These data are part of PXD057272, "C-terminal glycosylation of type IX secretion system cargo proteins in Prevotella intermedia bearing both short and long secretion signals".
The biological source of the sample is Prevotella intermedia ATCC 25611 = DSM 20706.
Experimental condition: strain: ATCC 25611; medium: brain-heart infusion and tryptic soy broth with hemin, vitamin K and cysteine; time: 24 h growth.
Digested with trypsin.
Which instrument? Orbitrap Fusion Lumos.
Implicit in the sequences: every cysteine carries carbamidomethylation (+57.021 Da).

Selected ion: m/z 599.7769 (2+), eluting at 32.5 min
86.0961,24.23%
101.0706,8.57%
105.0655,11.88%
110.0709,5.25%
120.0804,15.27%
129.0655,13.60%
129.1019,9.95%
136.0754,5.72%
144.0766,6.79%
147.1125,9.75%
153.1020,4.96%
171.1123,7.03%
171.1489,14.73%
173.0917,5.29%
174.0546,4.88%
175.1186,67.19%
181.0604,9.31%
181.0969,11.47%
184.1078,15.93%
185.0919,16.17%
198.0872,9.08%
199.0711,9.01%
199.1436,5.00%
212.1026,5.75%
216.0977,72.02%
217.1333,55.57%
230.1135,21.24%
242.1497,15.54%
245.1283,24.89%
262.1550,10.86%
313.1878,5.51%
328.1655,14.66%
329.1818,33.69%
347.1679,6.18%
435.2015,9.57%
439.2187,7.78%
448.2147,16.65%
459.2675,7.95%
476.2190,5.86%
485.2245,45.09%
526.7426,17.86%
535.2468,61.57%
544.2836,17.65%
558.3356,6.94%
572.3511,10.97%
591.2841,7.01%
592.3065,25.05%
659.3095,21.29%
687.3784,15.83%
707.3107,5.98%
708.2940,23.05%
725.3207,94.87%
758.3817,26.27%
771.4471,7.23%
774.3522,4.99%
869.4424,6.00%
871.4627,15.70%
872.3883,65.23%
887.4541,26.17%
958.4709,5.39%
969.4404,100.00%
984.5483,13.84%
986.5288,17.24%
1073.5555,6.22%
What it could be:
- GATPFW[Trp->Kynurenin]STGDR: probable, 90%
Chemical formula: C52H75N15O18 | Monoisotopic mass: 1197.5415 Da | Precursor error: -1.8 ppm | Explained intensity: 53% | Cleavages seen: 8 of 10 | Neutral mass: 1197.539 Da | Stretches of unproven order: G1-A2, G9-D10
Peak identities: 101.0706 [a2], 120.0804 [Imm-F], 129.0655 [b2], 173.0917 [int(AT)], 175.1186 [y1], 212.1026 [b3-H2O], 217.1333 [int(PF-CO)], 230.1135 [b3], 245.1283 [int(PF)], 347.1679 [y3], 435.2015 [int(PFW[Trp->Kynurenin])], 448.2147 [y4], 476.2190 [y8-H2O(2+)], 485.2245 [y8(2+)], 526.7426 [y9-H2O(2+)], 535.2468 [y5], 707.3107 [y6-H2O], 708.2940 [y6-NH3], 725.3207 [y6], 872.3883 [y7], 969.4404 [y8]